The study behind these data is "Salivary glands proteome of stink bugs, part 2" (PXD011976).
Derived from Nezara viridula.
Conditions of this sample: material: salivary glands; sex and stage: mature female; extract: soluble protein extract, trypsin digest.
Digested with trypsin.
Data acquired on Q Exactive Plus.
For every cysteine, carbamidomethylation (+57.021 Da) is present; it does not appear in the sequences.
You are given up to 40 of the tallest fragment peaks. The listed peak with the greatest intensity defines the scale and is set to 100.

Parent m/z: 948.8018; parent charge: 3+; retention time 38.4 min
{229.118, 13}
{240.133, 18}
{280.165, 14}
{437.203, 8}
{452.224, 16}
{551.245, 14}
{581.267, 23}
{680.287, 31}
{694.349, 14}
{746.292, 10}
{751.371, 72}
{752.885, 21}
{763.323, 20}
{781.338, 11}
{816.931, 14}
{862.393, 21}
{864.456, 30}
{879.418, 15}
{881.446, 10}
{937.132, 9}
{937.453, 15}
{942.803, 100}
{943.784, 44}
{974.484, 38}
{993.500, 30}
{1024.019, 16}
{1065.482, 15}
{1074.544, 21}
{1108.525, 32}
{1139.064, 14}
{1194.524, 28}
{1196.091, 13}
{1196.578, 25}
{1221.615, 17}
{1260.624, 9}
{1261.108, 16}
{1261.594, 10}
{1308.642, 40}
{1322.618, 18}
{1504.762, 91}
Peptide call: QPVENETVGEEKPVSLDELGIEYNR
Certainty: 0.99
Mods: none
Mass error: +0.4 ppm
Share of listed intensity explained: 80%
Bond coverage: 17 of 24
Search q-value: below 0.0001
From protein: EF-hand domain-containing protein (NEZAVI_LOCUS2724, A0A9P0EBB8)
Location: 30-54
Stretches of unproven order: Q1-E4, G9-E10, P13-V14, Y23-R25
Peak identities:
m/z 452.224: y3
m/z 581.267: y4
m/z 694.349: y5
m/z 751.371: y6
m/z 864.456: y7
m/z 993.500: y8
m/z 1108.525: y9
m/z 1221.615: y10
m/z 1308.642: y11
m/z 1504.762: y13
m/z 752.885: y13^2
m/z 816.931: y14^2
m/z 881.446: y15^2
m/z 974.484: y17^2
m/z 1024.019: y18^2
m/z 1074.544: y19^2
m/z 1139.064: y20^2
m/z 1196.091: y21^2
m/z 937.453: y16-NH3^2
m/z 437.203: b4-NH3
m/z 551.245: b5-NH3
m/z 680.287: b6-NH3
m/z 781.338: b7-NH3
m/z 879.418: b8-H2O
m/z 1065.482: b10-H2O
m/z 1194.524: b11-H2O
m/z 1322.618: b12-H2O
m/z 942.803: precursor-H2O^3
m/z 229.118: internal VE